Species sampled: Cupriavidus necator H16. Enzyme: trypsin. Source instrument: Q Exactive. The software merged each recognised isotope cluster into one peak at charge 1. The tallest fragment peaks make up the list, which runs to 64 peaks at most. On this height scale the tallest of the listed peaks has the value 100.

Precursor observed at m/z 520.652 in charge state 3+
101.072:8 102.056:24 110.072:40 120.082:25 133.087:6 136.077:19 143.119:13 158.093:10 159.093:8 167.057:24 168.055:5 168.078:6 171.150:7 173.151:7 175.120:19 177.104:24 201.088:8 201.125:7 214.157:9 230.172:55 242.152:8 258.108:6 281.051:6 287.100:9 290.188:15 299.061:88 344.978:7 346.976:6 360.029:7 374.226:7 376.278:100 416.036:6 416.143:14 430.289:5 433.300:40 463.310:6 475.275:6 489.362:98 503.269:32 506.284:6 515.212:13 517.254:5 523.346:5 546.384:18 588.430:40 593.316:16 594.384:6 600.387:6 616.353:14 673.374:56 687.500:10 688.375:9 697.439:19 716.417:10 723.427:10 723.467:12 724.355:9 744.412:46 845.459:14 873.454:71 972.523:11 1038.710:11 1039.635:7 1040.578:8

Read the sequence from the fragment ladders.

Precursor m/z 520.652, charge 3+, neutral mass 1558.934 Da.

y ions read from the C-terminal end; the starting point is water plus a proton (19.018):
y1 376.278: +357.260 = K(+229.16)
y2 489.362: +113.084 = L/I
y3 588.430: +99.068 = V
y4 687.500: +99.070 = V
From the last y ion to the intact peptide (MH+): 872.44 = an unread stretch

From the N-terminus, the b series, with one proton (1.007) as its origin:
b2 374.226: +373.219 = tentatively G + S, after taking off the terminal +229.16, order unknown
b3 503.269: +129.043 = E
b4 616.353: +113.084 = L/I
b5 673.374: +57.021 = G
b6 744.412: +71.038 = A
b7 873.454: +129.042 = E
b8 972.523: +99.069 = V
What remains between the final b ion and the whole peptide (MH+, less water)? 569.41 = an unread stretch

What the steps support is (373.219 Da)ELGAEVVLK[+229.1629]; they leave the rest open. I and L are not distinguished.

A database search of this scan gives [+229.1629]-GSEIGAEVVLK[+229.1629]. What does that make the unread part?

373.219 Da is [+229.1629]-GS, whose residues add up to 373.216.
Total: 1558.934 Da calculated, 1558.934 Da from the precursor.

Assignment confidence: 99%
Fragment matches:
Imm-E	102.056
internal-AE	201.088
cleaved tag	230.172
internal-IGA	242.152
internal-GAE	258.108
b2	374.226
y1	376.278
a3	475.275
y2	489.362
b3	503.269
y3	588.430
b4	616.353
b5	673.374
y4	687.500
a6	716.417
b6	744.412
a7	845.459
b7	873.454
b8	972.523